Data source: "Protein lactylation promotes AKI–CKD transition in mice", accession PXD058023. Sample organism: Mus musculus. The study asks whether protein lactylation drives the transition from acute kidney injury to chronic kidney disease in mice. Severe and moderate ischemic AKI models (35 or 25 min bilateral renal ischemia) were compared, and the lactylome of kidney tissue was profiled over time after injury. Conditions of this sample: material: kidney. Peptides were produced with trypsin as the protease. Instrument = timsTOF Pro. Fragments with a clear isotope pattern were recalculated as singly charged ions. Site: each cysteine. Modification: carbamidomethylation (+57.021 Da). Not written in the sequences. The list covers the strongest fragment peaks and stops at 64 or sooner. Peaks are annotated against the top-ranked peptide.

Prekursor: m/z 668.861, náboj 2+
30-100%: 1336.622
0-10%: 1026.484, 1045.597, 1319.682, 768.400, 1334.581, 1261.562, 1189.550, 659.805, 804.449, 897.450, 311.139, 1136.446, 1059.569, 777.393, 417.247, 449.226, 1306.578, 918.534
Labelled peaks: 1045.597 (y8+), 804.449 (y6+)
Suggested sequence: YQQLQKDLSK(hib)
Conf.: doubtful, 25%
Other candidates: YQQLQK(hib)DLSK - doubtful, 15%; none of these - tentative, 60%
Positional isomers that this scan does not fully resolve.
Neutral mass: 1335.707 Da